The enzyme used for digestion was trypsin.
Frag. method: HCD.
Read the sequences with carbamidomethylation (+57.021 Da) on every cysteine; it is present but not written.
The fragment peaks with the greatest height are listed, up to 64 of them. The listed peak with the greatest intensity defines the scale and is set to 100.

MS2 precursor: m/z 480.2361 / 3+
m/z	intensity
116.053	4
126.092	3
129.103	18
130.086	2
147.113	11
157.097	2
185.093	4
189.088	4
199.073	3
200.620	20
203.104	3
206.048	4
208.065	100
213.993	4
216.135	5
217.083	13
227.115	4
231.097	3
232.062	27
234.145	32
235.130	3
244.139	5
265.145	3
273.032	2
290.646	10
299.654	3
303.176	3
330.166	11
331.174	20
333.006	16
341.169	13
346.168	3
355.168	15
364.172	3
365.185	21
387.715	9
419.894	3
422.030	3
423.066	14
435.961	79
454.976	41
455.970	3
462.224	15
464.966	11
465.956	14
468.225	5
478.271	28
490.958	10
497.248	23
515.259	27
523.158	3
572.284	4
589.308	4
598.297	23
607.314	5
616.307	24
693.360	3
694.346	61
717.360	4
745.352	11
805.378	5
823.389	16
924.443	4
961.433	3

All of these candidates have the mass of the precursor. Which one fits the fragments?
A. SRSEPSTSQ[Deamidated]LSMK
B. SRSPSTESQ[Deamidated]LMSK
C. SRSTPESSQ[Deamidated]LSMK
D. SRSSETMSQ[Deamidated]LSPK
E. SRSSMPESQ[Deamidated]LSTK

Option B, SRSPSTESQ[Deamidated]LMSK.

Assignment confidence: 0.99
Peak annotations:
147.113: y(1)+
234.145: y(2)+
365.185: y(3)+
478.271: y(4)+
607.314: y(5)+
694.346: y(6)+
823.389: y(7)+
924.443: y(8)+
244.139: b(2)+
331.174: b(3)+
515.259: b(5)+
616.307: b(6)+
745.352: b(7)+
961.433: b(9)+
129.103: y(1)-H2O+
130.086: y(1)-NH3+
216.135: y(2)-H2O+
589.308: y(5)-H2O+
805.378: y(7)-H2O+
227.115: b(2)-NH3+
497.248: b(5)-H2O+
598.297: b(6)-H2O+
299.654: b(6)-H2O++
364.172: b(7)-H2O++
303.176: a(3)+
717.360: a(7)+
157.097: SP-CO internal
185.093: SP internal
189.088: ST internal
199.073: ES-H2O internal
203.104: TE-CO internal
217.083: ES internal
231.097: TE internal
330.166: SQ[Deamidated]L internal